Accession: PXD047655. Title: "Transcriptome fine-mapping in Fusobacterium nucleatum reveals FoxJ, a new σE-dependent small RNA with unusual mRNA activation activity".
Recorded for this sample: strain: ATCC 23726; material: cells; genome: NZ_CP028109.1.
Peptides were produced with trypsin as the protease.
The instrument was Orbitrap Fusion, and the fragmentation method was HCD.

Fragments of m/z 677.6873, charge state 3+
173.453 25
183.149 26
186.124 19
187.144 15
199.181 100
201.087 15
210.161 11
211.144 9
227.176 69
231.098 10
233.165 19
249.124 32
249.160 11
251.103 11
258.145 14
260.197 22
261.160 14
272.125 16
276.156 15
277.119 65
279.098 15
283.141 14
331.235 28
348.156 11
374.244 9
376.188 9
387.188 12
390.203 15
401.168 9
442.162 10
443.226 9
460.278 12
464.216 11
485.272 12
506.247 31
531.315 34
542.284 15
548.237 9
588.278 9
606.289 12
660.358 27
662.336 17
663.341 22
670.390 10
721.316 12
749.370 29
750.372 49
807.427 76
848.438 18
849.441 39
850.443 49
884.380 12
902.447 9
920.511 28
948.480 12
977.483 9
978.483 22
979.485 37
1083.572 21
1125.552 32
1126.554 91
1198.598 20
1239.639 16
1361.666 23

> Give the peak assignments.
y2 260.197, y3 331.235, y4 460.278, y5 531.315, y6 660.358, y7 807.427, y8 920.511, y9 1083.572, y10 1198.598, y11 1361.666, y16++ 902.447, b5 485.272, b7 670.390, b9 948.480, b2-H2O 210.161, b2-NH3 211.144, int. AEA 272.125, int. FEA 348.156, int. IFE 390.203, int. EAEA 401.168, int. YDY 442.162, int. DGKY 464.216

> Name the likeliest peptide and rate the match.
KVAADGKYDYIFEAEALK 99%

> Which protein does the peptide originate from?
Outer membrane protein (HMPREF0397_1767, D5REY2), residues 122 to 139.

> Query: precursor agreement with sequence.
The theoretical m/z is 677.6860, which gives an error of +2.0 ppm.